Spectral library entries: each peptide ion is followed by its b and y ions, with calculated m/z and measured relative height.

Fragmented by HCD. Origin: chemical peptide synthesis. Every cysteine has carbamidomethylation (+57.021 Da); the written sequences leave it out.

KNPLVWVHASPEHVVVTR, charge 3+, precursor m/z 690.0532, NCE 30
175.119 / 0.113 <y1>
243.145 / 0.338 <b2>
276.167 / 0.050 <y2>
340.198 / 0.025 <b3>
355.719 / 0.138 <y6^2>
375.235 / 0.100 <y3>
453.282 / 0.038 <b4>
468.767 / 0.200 <y8^2>
474.303 / 0.213 <y4>
487.782 / 0.175 <b8^2>
512.283 / 0.113 <y9^2>
523.301 / 0.100 <b9^2>
547.801 / 0.062 <y10^2>
552.350 / 0.075 <b5>
566.817 / 0.075 <b10^2>
573.372 / 0.175 <y5>
616.331 / 0.463 <y11^2>
665.865 / 0.163 <y12^2>
710.431 / 0.200 <y6>
738.430 / 0.075 <b6>
748.394 / 0.038 <b13^2>
758.905 / 0.388 <y13^2>
808.439 / 0.237 <y14^2>
837.498 / 0.125 <b7>
839.473 / 0.062 <y7>
847.462 / 0.025 <b15^2>
864.981 / 0.088 <y15^2>
913.507 / 1.000 <y16^2>
936.526 / 0.575 <y8>
970.529 / 0.188 <y17^2>
974.557 / 0.025 <b8>
1023.558 / 0.513 <y9>
1045.594 / 0.025 <b9>
1094.595 / 0.475 <y10>
1132.626 / 0.025 <b10>
1231.654 / 0.413 <y11>
1330.723 / 0.125 <y12>
1516.802 / 0.062 <y13>
1615.870 / 0.013 <y14>

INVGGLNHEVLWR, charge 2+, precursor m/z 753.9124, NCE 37
175.119 / 0.340 <y1>
228.134 / 1.000 <b2>
327.203 / 0.050 <b3>
361.198 / 0.220 <y2>
420.230 / 0.120 <y6^2>
441.246 / 0.050 <b5>
474.282 / 0.270 <y3>
477.251 / 0.090 <y7^2>
533.793 / 0.020 <y8^2>
562.304 / 0.080 <y9^2>
573.351 / 0.360 <y4>
590.815 / 0.240 <y10^2>
640.349 / 0.130 <y11^2>
697.370 / 0.040 <y12^2>
702.393 / 0.370 <y5>
805.432 / 0.020 <b8>
839.452 / 0.360 <y6>
934.474 / 0.050 <b9>
953.495 / 0.340 <y7>
1033.542 / 0.040 <b10>
1066.579 / 0.090 <y8>
1123.601 / 0.190 <y9>
1180.622 / 0.770 <y10>
1279.691 / 0.230 <y11>
1393.734 / 0.070 <y12>

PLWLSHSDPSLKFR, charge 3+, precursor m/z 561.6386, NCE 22
211.144 / 0.128 <b2>
374.229 / 1.000 <y6^2>
397.223 / 0.051 <b3>
468.732 / 0.128 <b8^2>
543.788 / 0.051 <y9^2>
587.304 / 0.128 <y10^2>
643.846 / 0.103 <y11^2>
736.886 / 0.487 <y12^2>
747.451 / 0.103 <y6>
793.428 / 0.103 <y13^2>
936.457 / 0.333 <b8>

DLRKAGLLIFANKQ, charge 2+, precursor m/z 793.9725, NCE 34
147.076 / 1.000 <y1>
229.118 / 0.040 <b2>
275.171 / 0.350 <y2>
377.732 / 0.020 <b7^2>
385.219 / 0.070 <b3>
389.214 / 0.140 <y3>
434.274 / 0.110 <b8^2>
460.251 / 0.130 <y4>
490.816 / 0.090 <b9^2>
513.314 / 0.040 <b4>
564.350 / 0.040 <b10^2>
584.352 / 0.040 <b5>
599.869 / 0.060 <b11^2>
607.320 / 0.140 <y5>
641.373 / 0.020 <b6>
656.890 / 0.070 <b12^2>
720.404 / 0.040 <y6>
720.938 / 0.160 <b13^2>
736.459 / 0.150 <y13^2>
754.457 / 0.110 <b7>
867.541 / 0.250 <b8>
980.625 / 0.300 <b9>
1127.693 / 0.190 <b10>
1198.731 / 0.190 <b11>
1312.774 / 0.160 <b12>

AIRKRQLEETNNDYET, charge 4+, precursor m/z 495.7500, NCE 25
120.066 / 0.840 <y1>
249.108 / 0.050 <y2>
332.542 / 0.030 <b8^3>
375.556 / 0.050 <b9^3>
409.239 / 0.080 <b10^3>
433.788 / 0.010 <b7^2>
447.253 / 0.080 <b11^3>
485.267 / 0.130 <b12^3>
498.309 / 0.080 <b8^2>
523.609 / 0.730 <b13^3>
562.830 / 0.170 <b9^2>
577.964 / 0.040 <b14^3>
613.354 / 0.120 <b10^2>
620.978 / 0.030 <b15^3>
670.376 / 0.250 <b11^2>
727.397 / 0.120 <b12^2>
784.911 / 1.000 <b13^2>
866.442 / 0.210 <b14^2>

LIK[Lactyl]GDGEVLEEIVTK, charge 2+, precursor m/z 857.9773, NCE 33
147.113 / 0.206 <y1>
227.175 / 0.214 <b2>
248.160 / 0.418 <y2>
347.229 / 0.327 <y3>
427.292 / 0.368 <b3>
460.313 / 0.258 <y4>
484.313 / 0.024 <b4>
589.356 / 0.195 <y5>
599.340 / 0.024 <b5>
718.398 / 0.266 <y6>
744.893 / 0.143 <y13^2>
785.404 / 0.033 <b7>
831.482 / 0.338 <y7>
884.472 / 0.038 <b8>
930.551 / 0.318 <y8>
1059.593 / 0.092 <y9>
1116.615 / 0.319 <y10>
1231.642 / 0.266 <y11>
1255.642 / 0.028 <b11>
1288.663 / 1.000 <y12>
1488.779 / 0.457 <y13>

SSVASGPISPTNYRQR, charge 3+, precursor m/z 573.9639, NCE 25
175.071 / 0.060 <b2>
274.140 / 0.100 <b3>
345.177 / 0.090 <b4>
432.209 / 0.020 <b5>
467.746 / 0.020 <y7^2>
489.230 / 0.010 <b6>
511.262 / 0.030 <y8^2>
616.331 / 0.370 <y10^2>
644.841 / 0.560 <y11^2>
688.357 / 0.970 <y12^2>
723.876 / 1.000 <y13^2>
773.410 / 0.180 <y14^2>

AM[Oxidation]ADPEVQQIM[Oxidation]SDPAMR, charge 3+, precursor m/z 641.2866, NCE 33
175.119 / 0.120 <y1>
219.080 / 0.167 <b2>
237.628 / 0.026 <y4^2>
290.117 / 0.058 <b3>
306.159 / 0.033 <y2>
405.144 / 0.175 <b4>
468.717 / 0.047 <y8^2>
474.249 / 1.000 <y4>
502.197 / 0.025 <b5>
589.276 / 0.052 <y5>
631.239 / 0.348 <b6>
676.308 / 0.243 <y6>
730.308 / 0.230 <b7>
759.358 / 0.274 <y13^2>
823.344 / 0.312 <y7>
858.366 / 0.068 <b8>
936.428 / 0.139 <y8>
1064.486 / 0.071 <y9>
1192.545 / 0.041 <y10>

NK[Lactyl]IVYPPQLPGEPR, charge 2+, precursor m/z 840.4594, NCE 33
175.119 / 0.050 <y1>
272.172 / 0.187 <y2>
315.166 / 0.801 <b2>
428.250 / 0.398 <b3>
447.246 / 0.011 <y8^2>
495.772 / 0.083 <y9^2>
527.319 / 0.155 <b4>
555.289 / 0.133 <y5>
577.304 / 0.035 <y10^2>
668.373 / 0.031 <y6>
690.382 / 0.019 <b5>
787.435 / 0.008 <b6>
796.431 / 0.017 <y7>
893.484 / 0.112 <y8>
990.537 / 1.000 <y9>
1153.600 / 0.455 <y10>
1252.668 / 0.384 <y11>
1365.753 / 0.221 <y12>

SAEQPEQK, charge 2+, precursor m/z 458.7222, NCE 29
147.113 / 0.080 <y1>
159.076 / 0.530 <b2>
251.137 / 0.070 <y4^2>
275.171 / 0.170 <y2>
288.119 / 0.140 <b3>
315.166 / 0.020 <y5^2>
379.688 / 0.030 <y6^2>
404.214 / 0.030 <y3>
415.206 / 0.020 <y7^2>
416.178 / 0.050 <b4>
501.267 / 1.000 <y4>
629.325 / 0.120 <y5>
758.368 / 0.430 <y6>
829.405 / 0.040 <y7>

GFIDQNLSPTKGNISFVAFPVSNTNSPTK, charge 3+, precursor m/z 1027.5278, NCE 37
147.113 / 0.070 <y1>
205.097 / 0.200 <b2>
248.160 / 0.080 <y2>
318.181 / 0.150 <b3>
345.213 / 0.440 <y3>
432.245 / 0.250 <y4>
433.208 / 0.070 <b4>
474.243 / 0.010 <y9^2>
522.770 / 0.140 <y10^2>
546.288 / 0.210 <y5>
561.267 / 0.030 <b5>
647.336 / 0.230 <y6>
675.310 / 0.060 <b6>
743.388 / 0.070 <b14^2>
761.379 / 0.200 <y7>
788.394 / 0.100 <b7>
848.411 / 0.530 <y8>
875.426 / 0.050 <b8>
940.481 / 0.040 <y18^2>
947.479 / 0.160 <y9>
1044.532 / 1.000 <y10>
1103.579 / 0.020 <y21^2>
1191.600 / 0.250 <y11>
1258.643 / 0.020 <b12>
1260.658 / 0.020 <y24^2>
1262.638 / 0.200 <y12>
1361.706 / 0.040 <y13>
1372.686 / 0.060 <b13>
1485.770 / 0.020 <b14>
1595.806 / 0.020 <y15>